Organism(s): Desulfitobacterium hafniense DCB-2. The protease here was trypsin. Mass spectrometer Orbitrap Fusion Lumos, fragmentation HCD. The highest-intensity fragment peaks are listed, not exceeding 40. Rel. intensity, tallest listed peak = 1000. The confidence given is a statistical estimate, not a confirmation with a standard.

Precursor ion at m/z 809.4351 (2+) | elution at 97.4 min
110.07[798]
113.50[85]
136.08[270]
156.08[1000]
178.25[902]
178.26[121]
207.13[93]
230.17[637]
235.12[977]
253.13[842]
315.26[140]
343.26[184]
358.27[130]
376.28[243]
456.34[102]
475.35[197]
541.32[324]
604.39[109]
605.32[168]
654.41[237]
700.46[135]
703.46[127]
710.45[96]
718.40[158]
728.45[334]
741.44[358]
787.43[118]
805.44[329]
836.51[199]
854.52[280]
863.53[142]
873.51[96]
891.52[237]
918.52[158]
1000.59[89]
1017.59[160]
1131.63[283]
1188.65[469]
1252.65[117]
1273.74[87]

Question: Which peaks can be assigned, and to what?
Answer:
- y1, 156.08
- y2-18, 235.12
- y2, 253.13
- imm(H), 110.07
- intact tag, 230.17
- b9-64, 1188.65
- b5-64, 741.44
- b5, 805.44
- b3-64, 541.32
- b8-64, 1131.63
- b6-64, 854.52
- imm(Y), 136.08
- b4-64, 654.41
- b3, 605.32
- b7-64, 1017.59
- b4, 718.40
- b6, 918.52
- b5-18, 787.43
- b9, 1252.65

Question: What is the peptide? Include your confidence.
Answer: (tmt)-M(ox)VELSLYNGIPH [confident]

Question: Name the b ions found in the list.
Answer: b3, b4, b5, b6 and b9.

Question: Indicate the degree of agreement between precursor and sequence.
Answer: The error is +7.5 ppm relative to the theoretical m/z of 809.4290.

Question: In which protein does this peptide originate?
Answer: Cell divisionFtsK/SpoIIIE (Dhaf_2954, B8FYQ4), residues 580 to 591.